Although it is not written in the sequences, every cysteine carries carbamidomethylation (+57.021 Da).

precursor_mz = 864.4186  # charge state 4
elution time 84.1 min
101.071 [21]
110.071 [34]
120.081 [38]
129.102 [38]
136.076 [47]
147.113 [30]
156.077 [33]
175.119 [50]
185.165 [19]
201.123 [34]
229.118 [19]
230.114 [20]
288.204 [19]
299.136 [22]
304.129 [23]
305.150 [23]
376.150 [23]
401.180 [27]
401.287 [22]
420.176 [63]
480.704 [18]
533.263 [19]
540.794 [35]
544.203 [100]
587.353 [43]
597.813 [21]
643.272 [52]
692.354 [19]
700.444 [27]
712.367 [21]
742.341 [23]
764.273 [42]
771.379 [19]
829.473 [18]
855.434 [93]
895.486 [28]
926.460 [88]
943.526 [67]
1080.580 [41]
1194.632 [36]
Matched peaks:
156.077: y1
692.354: y6
926.460: y8
895.486: y16 2+
764.273: b7
101.071: imm(Q)
110.071: imm(H)
Sequence: M[Oxidation]EDGSLDITQSIEDDPLLDAQLLPHHSLQAH (prob. 60%); something unlisted (prob. 40%)
Observed mass: 3453.645 Da

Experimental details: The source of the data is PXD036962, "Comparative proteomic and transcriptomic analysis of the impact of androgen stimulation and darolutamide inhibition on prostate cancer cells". The sample is from Homo sapiens. Sample conditions: strain: VCaP; material: prostate cancer cell line. Proteins were digested with trypsin. Acquisition details: instrument Q Exactive Plus, fragmentation HCD.